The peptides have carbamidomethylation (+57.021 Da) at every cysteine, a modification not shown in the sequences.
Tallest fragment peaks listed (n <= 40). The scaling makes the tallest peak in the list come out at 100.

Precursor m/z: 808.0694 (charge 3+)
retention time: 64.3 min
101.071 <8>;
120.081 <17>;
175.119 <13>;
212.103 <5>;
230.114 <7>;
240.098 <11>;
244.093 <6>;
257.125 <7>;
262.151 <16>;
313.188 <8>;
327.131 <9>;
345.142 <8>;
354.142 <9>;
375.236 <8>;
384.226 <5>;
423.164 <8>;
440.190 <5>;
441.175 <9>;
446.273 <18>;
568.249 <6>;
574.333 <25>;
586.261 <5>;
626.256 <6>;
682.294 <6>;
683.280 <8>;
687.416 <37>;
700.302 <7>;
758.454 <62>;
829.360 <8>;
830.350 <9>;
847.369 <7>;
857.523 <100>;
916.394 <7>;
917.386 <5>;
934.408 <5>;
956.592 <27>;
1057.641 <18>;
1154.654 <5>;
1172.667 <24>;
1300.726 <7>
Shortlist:
  QQNSQGGFSSTQDTVVALQALSR, 99%
Chemical formula: C100H164N32O38
Intensity explained: 99%
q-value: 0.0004
Residues the ladder does not order: N3-Q5, S10-T11
Annotation:
ion	m/z
a1	101.071
imm. F	120.081
y1	175.119
internal TQ-18	212.103
internal TQ	230.114
b2-17	240.098
internal QD	244.093
b2	257.125
y2	262.151
internal ALQ	313.188
internal TQD-18	327.131
internal TQD	345.142
b3-17	354.142
y3	375.236
internal ALQA	384.226
b4-18	440.190
b4-17	441.175
y4	446.273
b5-18	568.249
y5	574.333
b5	586.261
b6-17	626.256
b7-18	682.294
b7-17	683.280
y6	687.416
b7	700.302
y7	758.454
b8-18	829.360
b8-17	830.350
b8	847.369
y8	857.523
b9-18	916.394
b9-17	917.386
b9	934.408
y9	956.592
y10	1057.641
y11-18	1154.654
y11	1172.667
y12	1300.726

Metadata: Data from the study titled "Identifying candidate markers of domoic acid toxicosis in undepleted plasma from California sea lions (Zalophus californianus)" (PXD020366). Species: Zalophus californianus. Protein cleavage by trypsin. Data were collected on Orbitrap Fusion Lumos.